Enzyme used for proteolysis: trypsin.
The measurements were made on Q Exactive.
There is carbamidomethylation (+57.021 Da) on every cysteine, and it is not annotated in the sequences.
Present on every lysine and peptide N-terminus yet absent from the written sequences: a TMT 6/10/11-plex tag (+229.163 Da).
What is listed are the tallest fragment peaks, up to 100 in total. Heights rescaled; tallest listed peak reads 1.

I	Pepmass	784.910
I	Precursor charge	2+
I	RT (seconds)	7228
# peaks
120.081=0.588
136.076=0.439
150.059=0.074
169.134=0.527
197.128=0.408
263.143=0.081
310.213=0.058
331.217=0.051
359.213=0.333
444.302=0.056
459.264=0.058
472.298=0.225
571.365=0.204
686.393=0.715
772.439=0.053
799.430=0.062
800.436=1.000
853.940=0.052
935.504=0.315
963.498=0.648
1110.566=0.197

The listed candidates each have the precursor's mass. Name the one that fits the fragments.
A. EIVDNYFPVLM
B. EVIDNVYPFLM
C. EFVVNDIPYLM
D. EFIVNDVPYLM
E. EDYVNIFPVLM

A. Tally of matched b and y ions: 10 for A, 6 for B, 3 for C, 3 for D and 6 for E.

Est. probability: 99%
Explained peaks: 150.06 y1; 263.14 y2; 459.26 y4; 359.21 b1; 472.30 b2; 571.37 b3; 686.39 b4; 800.44 b5; 963.50 b6; 1110.57 b7; 331.22 a1; 444.30 a2; 772.44 a5; 935.50 a6; 169.13 internal-PV-CO; 197.13 internal-PV; 310.21 internal-PVL; 120.08 immonium F; 136.08 immonium Y